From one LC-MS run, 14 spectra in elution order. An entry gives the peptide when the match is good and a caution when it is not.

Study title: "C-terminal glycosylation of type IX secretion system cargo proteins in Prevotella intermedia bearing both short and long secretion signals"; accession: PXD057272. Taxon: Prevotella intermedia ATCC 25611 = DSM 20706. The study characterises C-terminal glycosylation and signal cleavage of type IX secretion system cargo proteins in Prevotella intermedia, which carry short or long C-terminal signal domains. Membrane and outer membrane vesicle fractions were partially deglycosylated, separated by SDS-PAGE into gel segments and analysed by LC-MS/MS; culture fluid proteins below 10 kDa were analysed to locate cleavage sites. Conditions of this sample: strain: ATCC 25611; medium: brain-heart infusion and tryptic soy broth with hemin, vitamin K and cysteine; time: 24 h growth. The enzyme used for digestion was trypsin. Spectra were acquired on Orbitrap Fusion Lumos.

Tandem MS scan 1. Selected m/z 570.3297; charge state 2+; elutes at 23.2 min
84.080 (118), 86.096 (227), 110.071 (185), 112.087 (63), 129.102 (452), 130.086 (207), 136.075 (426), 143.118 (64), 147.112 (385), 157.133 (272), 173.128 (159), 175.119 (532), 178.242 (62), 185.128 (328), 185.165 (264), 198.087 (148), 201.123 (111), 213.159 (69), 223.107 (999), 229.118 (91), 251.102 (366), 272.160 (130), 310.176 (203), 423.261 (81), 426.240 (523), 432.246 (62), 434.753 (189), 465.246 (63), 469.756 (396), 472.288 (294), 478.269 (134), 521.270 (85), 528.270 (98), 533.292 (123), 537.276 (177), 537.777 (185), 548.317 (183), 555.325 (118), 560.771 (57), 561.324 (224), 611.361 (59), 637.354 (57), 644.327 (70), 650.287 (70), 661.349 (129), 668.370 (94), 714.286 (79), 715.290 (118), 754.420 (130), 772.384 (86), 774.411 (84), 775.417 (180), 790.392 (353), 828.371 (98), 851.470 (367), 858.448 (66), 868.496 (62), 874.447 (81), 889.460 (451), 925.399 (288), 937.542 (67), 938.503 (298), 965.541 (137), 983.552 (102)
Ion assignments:
  175.119 y1 +R
  472.288 y4 +PVT
  868.496 y7 +PE(me)R
  434.753 y7²⁺
  478.269 y8²⁺ +S
  185.128 b2 +AL
  272.160 b3 +S
  668.370 b6 +PE(me)R
  965.541 b9 +PVT
  611.361 y5-NH3
  754.420 y6-NH3
  851.470 y7-NH3
  426.240 y7-NH3²⁺
  938.503 y8-NH3
  469.756 y8-NH3²⁺
  157.133 a2
  937.542 a9
  561.324 p-H2O²⁺
  86.096 immonium L/I
  112.087 immonium R-NH3
Proposed sequence: ALSPE(me)RPVTR
Confidence: 0.40

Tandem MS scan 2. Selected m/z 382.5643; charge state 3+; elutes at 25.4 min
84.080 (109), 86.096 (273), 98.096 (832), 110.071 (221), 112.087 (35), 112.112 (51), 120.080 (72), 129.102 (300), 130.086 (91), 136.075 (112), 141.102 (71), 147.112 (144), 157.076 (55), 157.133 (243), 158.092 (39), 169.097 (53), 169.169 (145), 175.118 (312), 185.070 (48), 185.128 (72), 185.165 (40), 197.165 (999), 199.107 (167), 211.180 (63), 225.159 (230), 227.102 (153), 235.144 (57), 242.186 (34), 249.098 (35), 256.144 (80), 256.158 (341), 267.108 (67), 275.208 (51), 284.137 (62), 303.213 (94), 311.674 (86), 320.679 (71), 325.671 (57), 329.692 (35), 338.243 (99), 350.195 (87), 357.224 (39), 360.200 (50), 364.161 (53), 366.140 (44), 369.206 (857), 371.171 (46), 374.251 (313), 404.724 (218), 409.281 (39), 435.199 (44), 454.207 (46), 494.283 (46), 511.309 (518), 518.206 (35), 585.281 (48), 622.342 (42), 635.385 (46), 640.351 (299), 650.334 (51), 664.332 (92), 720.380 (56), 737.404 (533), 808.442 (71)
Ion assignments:
  175.118 y1 +R
  303.213 y2 +K
  374.251 y3 +A
  511.309 y4 +H
  256.158 y4²⁺
  640.351 y5 +E
  320.679 y5²⁺
  737.404 y6 +P
  369.206 y6²⁺
  808.442 y7 +A
  404.724 y7²⁺
  225.159 b2 +(+26)-VV
  338.243 b3 +L
  409.281 b4 +A
  158.092 y1-NH3
  357.224 y3-NH3
  494.283 y4-NH3
  622.342 y5-H2O
  311.674 y5-H2O²⁺
  720.380 y6-NH3
  360.200 y6-H2O²⁺
  98.096 a1
  197.165 a2
  141.102 internal-AP-CO
  157.133 internal-LA-CO
  169.097 internal-AP
  185.128 internal-LA
  199.107 internal-PE-CO
  227.102 internal-PE
  249.098 internal-EH-H2O
  267.108 internal-EH
  364.161 internal-PEH
  435.199 internal-APEH
  84.080 immonium K-NH3
  86.096 immonium L/I
  110.071 immonium H
  112.087 immonium R-NH3
Proposed sequence: (+26)-VVLAPEHAKR
Confidence: 0.90
Modifications: an acetaldehyde adduct on the N-terminus; Share of listed intensity explained: 80%

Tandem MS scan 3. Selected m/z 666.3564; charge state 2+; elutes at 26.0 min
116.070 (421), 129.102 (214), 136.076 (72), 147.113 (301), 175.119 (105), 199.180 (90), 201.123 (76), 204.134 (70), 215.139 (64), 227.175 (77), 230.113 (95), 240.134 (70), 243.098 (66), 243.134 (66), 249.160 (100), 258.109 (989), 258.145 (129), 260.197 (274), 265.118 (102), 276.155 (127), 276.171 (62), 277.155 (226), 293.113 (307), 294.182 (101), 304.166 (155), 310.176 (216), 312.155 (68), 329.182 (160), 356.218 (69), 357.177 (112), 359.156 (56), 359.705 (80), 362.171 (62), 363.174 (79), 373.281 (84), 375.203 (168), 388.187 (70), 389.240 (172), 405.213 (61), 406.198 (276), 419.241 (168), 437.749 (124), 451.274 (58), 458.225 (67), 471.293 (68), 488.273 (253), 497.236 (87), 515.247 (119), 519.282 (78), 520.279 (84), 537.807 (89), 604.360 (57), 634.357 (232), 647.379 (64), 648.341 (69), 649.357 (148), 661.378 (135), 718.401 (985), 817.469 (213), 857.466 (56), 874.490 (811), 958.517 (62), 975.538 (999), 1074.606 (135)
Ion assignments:
  175.119 y1 +R
  419.241 y3 +PF
  604.360 y5 +GK
  661.378 y6 +G
  718.401 y7 +G
  359.705 y7²⁺
  817.469 y8 +V
  874.490 y9 +G
  437.749 y9²⁺
  975.538 y10 +T
  488.273 y10²⁺
  1074.606 y11 +V
  537.807 y11²⁺
  258.109 b3 +GGE(me)
  357.177 b4 +V
  458.225 b5 +T
  515.247 b6 +G
  857.466 y9-NH3
  958.517 y10-NH3
  497.236 b6-H2O
  230.113 a3
  329.182 a4
  201.123 internal-VT
  215.139 internal-E(me)V-CO
  240.134 internal-VTG-H2O
  243.134 internal-E(me)V
  258.145 internal-VTG
Proposed sequence: GGE(me)VTGVGGGKPFR
Confidence: 0.85
Modifications: methylation on E3; Share of listed intensity explained: 56%

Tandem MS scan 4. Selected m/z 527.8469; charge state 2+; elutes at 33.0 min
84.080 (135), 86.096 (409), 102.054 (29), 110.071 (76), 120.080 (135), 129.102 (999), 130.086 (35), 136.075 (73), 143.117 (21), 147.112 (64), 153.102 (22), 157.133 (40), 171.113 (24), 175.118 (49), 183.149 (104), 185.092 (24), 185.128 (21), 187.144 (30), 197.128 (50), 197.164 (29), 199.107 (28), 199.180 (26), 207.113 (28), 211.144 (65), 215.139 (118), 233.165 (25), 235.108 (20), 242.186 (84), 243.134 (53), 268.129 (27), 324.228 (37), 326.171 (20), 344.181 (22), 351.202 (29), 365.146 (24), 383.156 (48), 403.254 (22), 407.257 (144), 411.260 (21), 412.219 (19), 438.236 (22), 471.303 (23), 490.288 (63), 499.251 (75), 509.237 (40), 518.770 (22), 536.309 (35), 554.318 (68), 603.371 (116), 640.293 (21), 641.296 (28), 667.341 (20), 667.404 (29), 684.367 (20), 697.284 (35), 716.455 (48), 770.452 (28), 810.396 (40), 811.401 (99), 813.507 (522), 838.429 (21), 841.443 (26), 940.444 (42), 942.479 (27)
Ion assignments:
  147.112 y1 +K
  403.254 y3 +E(me)I
  490.288 y4 +S
  603.371 y5 +L
  716.455 y6 +I
  813.507 y7 +P
  407.257 y7²⁺
  471.303 y8²⁺ +K
  242.186 b2 +LK
  129.102 y1-H2O
  130.086 y1-NH3
  324.228 internal-PIL
  326.171 internal-LSE(me)-H2O
  344.181 internal-LSE(me)
  411.260 internal-PILS
  554.318 internal-PILSE(me)
  667.404 internal-PILSE(me)I
  84.080 immonium K-NH3
  86.096 immonium L/I
Proposed sequence: LKPILSE(me)IK
Confidence: 0.90
Modifications: methylation on E7; Share of listed intensity explained: 61%

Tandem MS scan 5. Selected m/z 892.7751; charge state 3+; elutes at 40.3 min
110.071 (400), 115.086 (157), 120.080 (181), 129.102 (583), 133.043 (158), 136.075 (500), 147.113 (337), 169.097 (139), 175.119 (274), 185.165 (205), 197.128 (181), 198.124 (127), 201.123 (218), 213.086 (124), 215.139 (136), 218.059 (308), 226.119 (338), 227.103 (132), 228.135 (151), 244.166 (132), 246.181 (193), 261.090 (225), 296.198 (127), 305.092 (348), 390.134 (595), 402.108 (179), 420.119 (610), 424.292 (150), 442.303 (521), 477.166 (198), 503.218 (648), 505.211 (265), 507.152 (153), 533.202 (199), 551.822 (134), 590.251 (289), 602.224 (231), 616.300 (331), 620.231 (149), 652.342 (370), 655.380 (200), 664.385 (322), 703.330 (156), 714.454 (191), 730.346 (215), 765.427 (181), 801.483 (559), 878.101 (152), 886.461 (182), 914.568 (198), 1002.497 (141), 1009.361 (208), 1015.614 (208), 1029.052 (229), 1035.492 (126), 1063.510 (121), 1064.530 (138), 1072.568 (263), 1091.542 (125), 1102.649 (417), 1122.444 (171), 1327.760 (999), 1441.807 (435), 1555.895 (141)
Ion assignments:
  147.113 y1 +K
  246.181 y2 +V
  442.303 y4 +PV
  714.454 y7 +GSK
  801.483 y8 +S
  914.568 y9 +I
  1015.614 y10 +T
  1102.649 y11 +S
  551.822 y11²⁺
  1327.760 y13 +PQ
  664.385 y13²⁺
  1441.807 y14 +N
  1029.052 y19²⁺
  1072.568 y20²⁺ +S
  218.059 b2 +C(cam)G
  305.092 b3 +S
  420.119 b4 +D
  533.202 b5 +L
  620.231 b6 +S
  1009.361 b9 +PM(diox)E
  1122.444 b10 +L
  129.102 y1-H2O
  424.292 y4-H2O
  655.380 y13-H2O²⁺
  402.108 b4-H2O
  602.224 b6-H2O
  133.043 a1
  505.211 a5
  197.128 internal-PV
  198.124 internal-PQ-CO
  201.123 internal-LS
  215.139 internal-TI
  226.119 internal-PQ
  228.135 internal-IN
  261.090 internal-PM(diox)
  296.198 internal-PVV
  390.134 internal-PM(diox)E
  477.166 internal-SPM(diox)E
  503.218 internal-PM(diox)EL
  616.300 internal-PM(diox)ELI
  730.346 internal-PM(diox)ELIN
Proposed sequence: C(cam)GSDLSPM(diox)ELINPQSTISGSKPVVK
Confidence: 0.85
Modifications: carbamidomethylation on C1 and dioxidation on M8; Share of listed intensity explained: 73%

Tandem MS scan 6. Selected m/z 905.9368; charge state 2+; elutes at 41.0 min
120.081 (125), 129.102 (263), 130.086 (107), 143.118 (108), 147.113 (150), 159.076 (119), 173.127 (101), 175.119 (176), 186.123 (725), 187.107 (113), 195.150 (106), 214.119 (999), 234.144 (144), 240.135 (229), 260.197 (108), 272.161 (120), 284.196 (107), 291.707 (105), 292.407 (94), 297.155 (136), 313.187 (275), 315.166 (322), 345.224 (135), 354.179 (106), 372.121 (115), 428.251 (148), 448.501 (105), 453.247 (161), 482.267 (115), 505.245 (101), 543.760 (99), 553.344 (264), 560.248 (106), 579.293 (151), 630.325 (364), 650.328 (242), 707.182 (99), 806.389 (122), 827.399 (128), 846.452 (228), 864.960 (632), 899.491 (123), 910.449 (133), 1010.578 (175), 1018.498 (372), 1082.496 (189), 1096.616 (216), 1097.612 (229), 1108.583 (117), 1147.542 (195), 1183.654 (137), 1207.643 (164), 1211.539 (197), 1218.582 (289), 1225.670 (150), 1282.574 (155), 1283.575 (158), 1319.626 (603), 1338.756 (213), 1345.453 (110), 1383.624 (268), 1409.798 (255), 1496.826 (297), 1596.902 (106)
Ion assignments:
  175.119 y1 +R
  345.224 y3 +GL
  579.293 y5 +AM(diox)
  650.328 y6 +A
  910.449 y8 +M(ox)I
  1082.496 y10 +GD
  1211.539 y11 +E
  1282.574 y12 +A
  1383.624 y13 +T
  159.076 b2 +TG
  315.166 b4 +VG
  428.251 b5 +I
  846.452 y8-CH4SO
  1018.498 y10-CH4SO
  1147.542 y11-CH4SO
  1218.582 y12-CH4SO
  1319.626 y13-CH4SO
  240.135 b3-H2O
  297.155 b4-H2O
  214.119 internal-GVG
  272.161 internal-GIT
  1283.575 y12 13C
Proposed sequence: TGVGITAEGDM(ox)IAAM(diox)GLR
Confidence: 0.90
Modifications: oxidation on M11 and dioxidation on M15; Share of listed intensity explained: 43%

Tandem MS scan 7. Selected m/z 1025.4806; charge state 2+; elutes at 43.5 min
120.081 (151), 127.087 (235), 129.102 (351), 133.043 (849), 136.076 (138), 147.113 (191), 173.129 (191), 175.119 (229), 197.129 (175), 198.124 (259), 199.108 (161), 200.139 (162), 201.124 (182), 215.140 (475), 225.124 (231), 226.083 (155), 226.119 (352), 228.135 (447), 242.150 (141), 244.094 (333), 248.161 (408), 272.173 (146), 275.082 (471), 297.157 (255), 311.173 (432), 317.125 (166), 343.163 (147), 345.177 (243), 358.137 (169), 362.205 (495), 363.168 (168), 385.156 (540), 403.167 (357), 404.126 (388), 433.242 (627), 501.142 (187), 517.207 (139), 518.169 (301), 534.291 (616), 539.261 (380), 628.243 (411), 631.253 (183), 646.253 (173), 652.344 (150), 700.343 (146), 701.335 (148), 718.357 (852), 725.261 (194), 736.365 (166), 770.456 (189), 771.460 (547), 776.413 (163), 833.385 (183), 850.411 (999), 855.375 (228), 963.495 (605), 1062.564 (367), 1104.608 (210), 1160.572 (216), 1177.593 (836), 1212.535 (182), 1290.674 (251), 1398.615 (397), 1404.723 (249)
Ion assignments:
  147.113 y1 +K
  248.161 y2 +T
  362.205 y3 +N
  433.242 y4 +A
  534.291 y5 +T
  736.365 y6 +W(ox)
  850.411 y7 +N
  963.495 y8 +I
  1062.564 y9 +V
  1177.593 y10 +D
  1290.674 y11 +I
  1404.723 y12 +N
  403.167 b3 +ELC(cam)
  517.207 b4 +N
  646.253 b5 +E
  129.102 y1-H2O
  345.177 y3-NH3
  718.357 y6-H2O
  833.385 y7-NH3
  1160.572 y10-NH3
  225.124 b2-H2O
  385.156 b3-H2O
  628.243 b5-H2O
  855.375 b7-H2O
  215.140 a2
  200.139 internal-NI-CO
  226.083 internal-NE-H2O
  228.135 internal-NI
  244.094 internal-NE
  275.082 internal-C(cam)N
  317.125 internal-NW(ox)
  343.163 internal-NID
  358.137 internal-NEN
  404.126 internal-C(cam)NE
  518.169 internal-C(cam)NEN
  133.043 immonium C(cam)
Proposed sequence: ELC(cam)NENIDVINW(ox)TANTK
Confidence: 0.90
Modifications: carbamidomethylation on C3 and oxidation on W12; Share of listed intensity explained: 69%

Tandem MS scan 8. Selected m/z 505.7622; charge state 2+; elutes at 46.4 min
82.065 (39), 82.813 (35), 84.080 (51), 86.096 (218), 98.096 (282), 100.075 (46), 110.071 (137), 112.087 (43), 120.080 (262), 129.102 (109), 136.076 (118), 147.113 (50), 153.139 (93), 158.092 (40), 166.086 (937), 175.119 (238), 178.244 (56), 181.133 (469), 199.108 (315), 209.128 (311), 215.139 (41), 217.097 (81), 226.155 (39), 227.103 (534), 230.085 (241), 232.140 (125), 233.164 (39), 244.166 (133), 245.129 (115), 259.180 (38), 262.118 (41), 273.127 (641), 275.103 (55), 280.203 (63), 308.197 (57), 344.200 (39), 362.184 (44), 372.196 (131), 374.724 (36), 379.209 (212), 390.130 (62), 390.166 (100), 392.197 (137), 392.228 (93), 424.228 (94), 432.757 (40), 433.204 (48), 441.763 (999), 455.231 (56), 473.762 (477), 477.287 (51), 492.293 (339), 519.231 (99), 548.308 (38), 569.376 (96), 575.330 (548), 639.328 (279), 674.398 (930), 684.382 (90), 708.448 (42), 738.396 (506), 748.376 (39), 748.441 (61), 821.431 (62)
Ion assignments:
  175.119 y1 +R
  232.140 y2 +G
  379.209 y3 +F
  492.293 y4 +I
  639.328 y5 +M(ox)
  738.396 y6 +V
  273.127 b2 +(ac)-VM
  372.196 b3 +V
  519.231 b4 +M(ox)
  158.092 y1-NH3
  362.184 y3-NH3
  575.330 y5-CH4SO
  674.398 y6-CH4SO
  455.231 b4-CH4SO
  245.129 a2
  344.200 a3
  473.762 p-CH4SO²⁺
  86.096 immonium L/I
  112.087 immonium R-NH3
  120.080 immonium F
Proposed sequence: (ac)-VMVM(ox)IFGR
Confidence: 0.85
Modifications: acetylation on the N-terminus and oxidation on M4; Share of listed intensity explained: 45%

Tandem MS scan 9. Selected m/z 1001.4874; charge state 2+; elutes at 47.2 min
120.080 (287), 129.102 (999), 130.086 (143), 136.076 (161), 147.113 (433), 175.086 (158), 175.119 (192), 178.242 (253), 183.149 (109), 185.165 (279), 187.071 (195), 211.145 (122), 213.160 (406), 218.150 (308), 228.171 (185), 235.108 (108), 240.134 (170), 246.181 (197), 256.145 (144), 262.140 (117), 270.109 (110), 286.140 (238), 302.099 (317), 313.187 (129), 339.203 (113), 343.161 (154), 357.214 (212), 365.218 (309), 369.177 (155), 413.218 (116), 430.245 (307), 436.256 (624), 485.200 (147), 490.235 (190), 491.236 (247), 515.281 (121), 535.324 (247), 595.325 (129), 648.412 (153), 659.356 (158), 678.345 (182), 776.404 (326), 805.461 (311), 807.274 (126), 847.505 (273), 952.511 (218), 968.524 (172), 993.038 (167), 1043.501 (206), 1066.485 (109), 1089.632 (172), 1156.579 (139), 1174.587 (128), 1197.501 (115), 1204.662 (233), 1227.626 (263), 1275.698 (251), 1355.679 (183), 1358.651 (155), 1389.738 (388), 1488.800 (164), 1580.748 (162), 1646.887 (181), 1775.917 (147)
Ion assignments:
  147.113 y1 +K
  246.181 y2 +V
  595.325 y4 +FW(ox)
  805.461 y6 +PL
  968.524 y7 +Y
  187.071 b2 +AD
  302.099 b3 +D
  807.274 b8
  1197.501 b11 +VKY
  129.102 y1-H2O
  130.086 y1-NH3
  228.171 y2-H2O
  430.245 y3-H2O
  120.080 immonium F
  136.076 immonium Y
Proposed sequence: ADDFGDGEVKYPLFW(ox)VK
Confidence: 0.75

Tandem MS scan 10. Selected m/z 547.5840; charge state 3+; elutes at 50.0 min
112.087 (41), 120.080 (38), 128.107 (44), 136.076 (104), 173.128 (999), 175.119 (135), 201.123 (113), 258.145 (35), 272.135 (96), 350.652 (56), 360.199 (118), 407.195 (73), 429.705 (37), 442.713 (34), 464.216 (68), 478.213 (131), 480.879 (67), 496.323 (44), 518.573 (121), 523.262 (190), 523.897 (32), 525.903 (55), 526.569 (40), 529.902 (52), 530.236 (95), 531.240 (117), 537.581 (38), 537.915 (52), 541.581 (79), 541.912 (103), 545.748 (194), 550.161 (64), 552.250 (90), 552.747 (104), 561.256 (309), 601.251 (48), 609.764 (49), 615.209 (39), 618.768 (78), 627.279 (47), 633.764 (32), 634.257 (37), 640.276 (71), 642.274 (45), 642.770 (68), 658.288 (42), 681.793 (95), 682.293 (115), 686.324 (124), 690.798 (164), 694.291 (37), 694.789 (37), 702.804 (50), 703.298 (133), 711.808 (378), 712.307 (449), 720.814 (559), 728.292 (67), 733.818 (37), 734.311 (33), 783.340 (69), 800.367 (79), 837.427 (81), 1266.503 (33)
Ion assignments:
  175.119 y1 +R
  360.199 y3 +AN
  523.262 y4 +Y
  686.324 y5 +Y
  800.367 y6 +N
  618.768 y10²⁺
  720.814 y12²⁺ +GF
  480.879 y12³⁺
  518.573 y13³⁺ +I
  201.123 b2 +SI
  258.145 b3 +G
  615.209 b6 +FD(ca)G
  728.292 b7 +L
  272.135 y2-NH3
  783.340 y6-NH3
  609.764 y10-H2O²⁺
  711.808 y12-H2O²⁺
  712.307 y12-NH3²⁺
  173.128 a2
  541.581 p-H2O³⁺
  541.912 p-NH3³⁺
  112.087 immonium R-NH3
  120.080 immonium F
  136.076 immonium Y
Proposed sequence: SIGFDGLLNYYANR, carrying a calcium ion in place of two protons (+37.947 Da) at an undetermined site
Confidence: 0.90

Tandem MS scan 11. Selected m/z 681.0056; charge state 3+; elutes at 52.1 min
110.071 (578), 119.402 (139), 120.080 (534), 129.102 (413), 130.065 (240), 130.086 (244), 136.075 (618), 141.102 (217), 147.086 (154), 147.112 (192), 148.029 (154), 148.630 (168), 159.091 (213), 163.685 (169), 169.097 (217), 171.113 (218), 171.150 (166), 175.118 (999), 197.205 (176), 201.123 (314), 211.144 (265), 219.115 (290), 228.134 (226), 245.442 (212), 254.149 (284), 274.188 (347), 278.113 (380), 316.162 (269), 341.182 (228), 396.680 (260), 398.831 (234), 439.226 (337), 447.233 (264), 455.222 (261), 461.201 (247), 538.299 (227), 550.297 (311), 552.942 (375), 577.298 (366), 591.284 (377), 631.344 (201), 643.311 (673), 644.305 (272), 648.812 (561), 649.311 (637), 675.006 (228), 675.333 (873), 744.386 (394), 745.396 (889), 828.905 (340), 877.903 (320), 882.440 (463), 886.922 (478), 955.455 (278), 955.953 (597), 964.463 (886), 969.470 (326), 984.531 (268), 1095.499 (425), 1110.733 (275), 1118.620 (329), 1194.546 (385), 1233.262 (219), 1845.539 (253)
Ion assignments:
  175.118 y1 +R
  447.233 y4 +GSQ
  631.344 y6 +AI
  745.396 y8 +GG
  644.305 y12²⁺
  828.905 y15²⁺ +LQQ
  591.284 y16³⁺ +D
  964.463 y18²⁺ +GV
  643.311 y18³⁺
  171.113 b2 +IG
  877.903 y16-NH3²⁺
  955.455 y18-H2O²⁺
  955.953 y18-NH3²⁺
  675.006 p-H2O³⁺
  675.333 p-NH3³⁺
  136.075 immonium Y
Proposed sequence: IGVDLQQIIYDGGAIGSQR with a calcium ion in place of two protons (+37.947 Da) (unlocalised)
Confidence: 0.40

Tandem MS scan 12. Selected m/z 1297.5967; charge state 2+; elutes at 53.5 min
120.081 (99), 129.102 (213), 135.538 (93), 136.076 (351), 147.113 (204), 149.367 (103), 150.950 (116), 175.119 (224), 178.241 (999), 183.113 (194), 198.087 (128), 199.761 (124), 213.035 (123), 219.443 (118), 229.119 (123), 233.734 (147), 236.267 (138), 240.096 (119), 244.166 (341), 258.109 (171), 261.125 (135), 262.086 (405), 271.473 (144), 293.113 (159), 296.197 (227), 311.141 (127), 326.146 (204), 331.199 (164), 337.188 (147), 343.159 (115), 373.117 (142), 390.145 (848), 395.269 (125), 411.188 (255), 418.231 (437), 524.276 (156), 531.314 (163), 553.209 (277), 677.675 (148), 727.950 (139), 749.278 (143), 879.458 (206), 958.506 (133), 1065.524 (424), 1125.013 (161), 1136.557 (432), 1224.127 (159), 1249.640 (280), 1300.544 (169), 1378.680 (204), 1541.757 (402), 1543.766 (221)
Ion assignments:
  147.113 y1 +K
  244.166 y2 +P
  331.199 y3 +S
  418.231 y4 +S
  531.314 y5 +I
  879.458 y8 +SFN
  1065.524 y10 +GE
  1136.557 y11 +A
  1249.640 y12 +L
  1378.680 y13 +E
  1541.757 y14 +Y
  262.086 b2 +M(ox)N
  390.145 b3 +Q
  553.209 b4 +Y
  129.102 y1-H2O
  198.087 b2-CH4SO
  326.146 b3-CH4SO
  373.117 b3-NH3
  240.096 internal-EQ-H2O
  258.109 internal-EQ
  293.113 internal-YE
  120.081 immonium F
  136.076 immonium Y
Proposed sequence: M(ox)NQYEQEIYELAGESFNISSPK with an M+1 precursor
Confidence: 0.99
Modifications: oxidation on M1; Share of listed intensity explained: 55%

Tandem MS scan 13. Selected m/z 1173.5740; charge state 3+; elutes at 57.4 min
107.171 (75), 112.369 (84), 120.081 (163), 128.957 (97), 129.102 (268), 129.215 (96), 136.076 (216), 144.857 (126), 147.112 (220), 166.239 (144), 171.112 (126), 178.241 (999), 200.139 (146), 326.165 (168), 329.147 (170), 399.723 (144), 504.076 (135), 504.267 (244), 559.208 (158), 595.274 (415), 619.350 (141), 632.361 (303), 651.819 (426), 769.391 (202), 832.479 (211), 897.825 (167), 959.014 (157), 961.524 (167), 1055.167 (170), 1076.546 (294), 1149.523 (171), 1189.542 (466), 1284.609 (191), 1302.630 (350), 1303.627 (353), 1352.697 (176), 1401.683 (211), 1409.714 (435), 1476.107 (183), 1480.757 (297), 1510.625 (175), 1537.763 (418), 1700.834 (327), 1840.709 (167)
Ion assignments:
  147.112 y1 +K
  504.267 y4 +DLE
  632.361 y5 +K
  832.479 y7 +SL
  961.524 y8 +E
  1076.546 y9 +D
  1352.697 y11 +YI
  1409.714 y12 +G
  1480.757 y13 +A
  1537.763 y14 +G
  769.391 y14²⁺
  1700.834 y15 +Y
  1189.542 b11
  595.274 b11²⁺
  1302.630 b12 +I
  651.819 b12²⁺
  1401.683 b13 +V
  129.102 y1-H2O
  1284.609 b12-H2O
  136.076 immonium Y
  1303.627 b12 13C
Proposed sequence: T(fo)KGGVLDMETEIVSSATAYGAGYIDESLKDLEK
Confidence: 0.15
Other candidates: TKGGVLDMET(fo)EIVSSATAYGAGYIDESLKDLEK (confidence 0.15)

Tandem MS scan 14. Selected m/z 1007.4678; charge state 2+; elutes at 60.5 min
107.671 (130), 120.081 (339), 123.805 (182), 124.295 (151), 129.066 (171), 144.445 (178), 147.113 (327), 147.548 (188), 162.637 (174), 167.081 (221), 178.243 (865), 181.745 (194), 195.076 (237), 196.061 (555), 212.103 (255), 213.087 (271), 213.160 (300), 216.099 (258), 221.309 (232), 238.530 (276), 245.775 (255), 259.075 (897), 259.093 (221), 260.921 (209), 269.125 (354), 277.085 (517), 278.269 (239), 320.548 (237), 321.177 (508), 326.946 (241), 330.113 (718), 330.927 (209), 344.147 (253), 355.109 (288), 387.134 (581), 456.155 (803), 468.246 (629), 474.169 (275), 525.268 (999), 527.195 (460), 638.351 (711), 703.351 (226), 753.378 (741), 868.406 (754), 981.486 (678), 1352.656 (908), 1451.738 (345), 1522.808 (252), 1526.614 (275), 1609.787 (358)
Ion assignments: no ion series assigned
Proposed sequence: unknown